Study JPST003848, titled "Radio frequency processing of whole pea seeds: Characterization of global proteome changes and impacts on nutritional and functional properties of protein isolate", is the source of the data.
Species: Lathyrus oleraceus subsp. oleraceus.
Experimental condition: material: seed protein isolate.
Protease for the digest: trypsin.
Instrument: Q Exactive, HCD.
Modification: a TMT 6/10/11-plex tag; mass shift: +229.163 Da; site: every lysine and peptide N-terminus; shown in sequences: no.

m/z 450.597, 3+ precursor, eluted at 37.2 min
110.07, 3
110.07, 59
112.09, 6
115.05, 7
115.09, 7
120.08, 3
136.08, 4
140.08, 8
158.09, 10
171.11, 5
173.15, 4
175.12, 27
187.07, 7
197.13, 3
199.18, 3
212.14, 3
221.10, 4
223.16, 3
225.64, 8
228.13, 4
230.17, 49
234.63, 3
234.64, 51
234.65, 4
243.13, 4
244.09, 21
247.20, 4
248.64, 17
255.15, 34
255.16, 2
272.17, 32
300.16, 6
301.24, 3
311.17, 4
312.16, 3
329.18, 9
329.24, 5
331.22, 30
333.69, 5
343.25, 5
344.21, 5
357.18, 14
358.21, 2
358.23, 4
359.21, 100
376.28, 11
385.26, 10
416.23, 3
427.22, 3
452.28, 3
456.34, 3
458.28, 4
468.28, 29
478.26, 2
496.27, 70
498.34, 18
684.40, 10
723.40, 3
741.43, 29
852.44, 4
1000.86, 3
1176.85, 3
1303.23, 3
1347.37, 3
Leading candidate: EHLGGEIIPR
Posterior probability: 99%
Elemental formula: C57[13C]4H101N16[15N]O17 | Theoretical neutral mass: 1348.7666 Da | Explained intensity: 76% | Bond coverage: 9 of 9 | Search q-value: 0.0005 | Precursor neutral mass: 1348.769 Da | Order not shown by the fragments: none
Peak identities:
m/z 110.07: H immonium
m/z 112.09: R-NH3 immonium
m/z 115.05: int GG
m/z 158.09: y1-NH3
m/z 171.11: int LG
m/z 175.12: y1
m/z 187.07: int GE
m/z 228.13: int LGG
m/z 230.17: whole tag
m/z 243.13: int EI
m/z 244.09: int GGE
m/z 248.64: b2(2+)
m/z 255.15: y2-NH3
m/z 272.17: y2
m/z 300.16: int GEI
m/z 331.22: a1
m/z 333.69: b4(2+)
m/z 357.18: int LGGE
m/z 359.21: b1
m/z 385.26: y3
m/z 468.28: a2
m/z 478.26: b2-H2O
m/z 496.27: b2
m/z 498.34: y4
m/z 684.40: y6
m/z 723.40: b5
m/z 741.43: y7
m/z 852.44: b6